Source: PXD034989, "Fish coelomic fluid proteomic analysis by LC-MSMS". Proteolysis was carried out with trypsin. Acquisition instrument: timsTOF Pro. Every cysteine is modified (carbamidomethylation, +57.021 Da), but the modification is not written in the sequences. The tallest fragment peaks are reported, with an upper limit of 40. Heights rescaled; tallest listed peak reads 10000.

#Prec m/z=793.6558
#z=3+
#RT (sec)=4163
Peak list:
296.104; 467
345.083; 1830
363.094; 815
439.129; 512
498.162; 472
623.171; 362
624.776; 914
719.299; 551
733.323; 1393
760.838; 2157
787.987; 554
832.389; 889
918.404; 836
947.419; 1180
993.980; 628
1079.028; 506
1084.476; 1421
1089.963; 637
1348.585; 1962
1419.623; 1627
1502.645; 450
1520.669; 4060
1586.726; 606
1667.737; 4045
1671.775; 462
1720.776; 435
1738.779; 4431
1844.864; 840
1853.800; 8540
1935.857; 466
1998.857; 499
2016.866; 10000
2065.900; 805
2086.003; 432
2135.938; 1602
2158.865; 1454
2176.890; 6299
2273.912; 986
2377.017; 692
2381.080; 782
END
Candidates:
  DSCYDAFTATYHDVGGEWER	confident
Modifications: only the fixed ones | Formula: C103H139N27O37S | Calculated monoisotopic mass: 2377.9546 Da | Error: -3.8 ppm | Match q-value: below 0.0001 | Protein match: Fibronectin (fn1b, A0A8C9ZX75) | Residues: 2284-2303
Peak identities: 345.08 = b(3)-H2O | 363.09 = b(3) | 439.13 = int(CYD) | 623.17 = b(5)-H2O | 733.32 = y(6) | 760.84 = y(13)^2 | 787.99 = precursor-NH3^3 | 832.39 = y(7) | 918.40 = y(16)-H2O^2 | 947.42 = y(8) | 1084.48 = y(9) | 1348.59 = y(11) | 1419.62 = y(12) | 1520.67 = y(13) | 1667.74 = y(14) | 1720.78 = y(15)-H2O | 1738.78 = y(15) | 1853.80 = y(16) | 1998.86 = y(17)-H2O | 2016.87 = y(17) | 2158.87 = y(18)-H2O | 2176.89 = y(18)